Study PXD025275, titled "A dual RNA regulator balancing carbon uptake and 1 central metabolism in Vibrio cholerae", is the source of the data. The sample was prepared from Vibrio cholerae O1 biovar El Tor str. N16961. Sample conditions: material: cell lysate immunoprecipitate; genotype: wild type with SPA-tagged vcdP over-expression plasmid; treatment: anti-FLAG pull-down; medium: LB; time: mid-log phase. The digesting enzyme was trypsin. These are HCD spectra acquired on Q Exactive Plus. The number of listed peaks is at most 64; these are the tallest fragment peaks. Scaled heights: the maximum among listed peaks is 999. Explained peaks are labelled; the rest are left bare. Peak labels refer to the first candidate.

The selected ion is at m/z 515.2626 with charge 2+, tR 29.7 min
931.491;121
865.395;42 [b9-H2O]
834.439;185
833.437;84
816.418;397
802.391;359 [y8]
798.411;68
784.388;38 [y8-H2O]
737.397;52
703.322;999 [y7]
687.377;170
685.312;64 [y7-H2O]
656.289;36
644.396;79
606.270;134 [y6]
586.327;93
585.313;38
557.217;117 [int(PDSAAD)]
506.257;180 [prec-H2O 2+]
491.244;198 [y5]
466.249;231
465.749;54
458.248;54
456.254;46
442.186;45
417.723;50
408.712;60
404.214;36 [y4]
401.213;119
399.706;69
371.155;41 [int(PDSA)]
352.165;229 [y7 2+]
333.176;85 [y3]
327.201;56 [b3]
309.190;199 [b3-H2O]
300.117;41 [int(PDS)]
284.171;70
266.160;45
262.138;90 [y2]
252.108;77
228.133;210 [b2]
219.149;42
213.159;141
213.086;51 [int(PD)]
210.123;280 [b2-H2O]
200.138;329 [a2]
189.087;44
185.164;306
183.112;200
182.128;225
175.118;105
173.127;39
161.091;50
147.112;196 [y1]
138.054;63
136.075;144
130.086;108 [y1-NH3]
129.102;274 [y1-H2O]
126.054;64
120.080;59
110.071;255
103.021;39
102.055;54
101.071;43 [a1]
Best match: QVVPDSAADK [very high]
Modified residues: none
Calculated mass: 1028.5138 Da
Mass error: -3.1 ppm
Intensity explained: 52%
Cleavages seen: 8 of 9
Taxon: Vibrio cholerae
Neutral mass: 1028.511 Da
Termini: one end was not made by the enzyme
Order not shown by the fragments: Q1-V2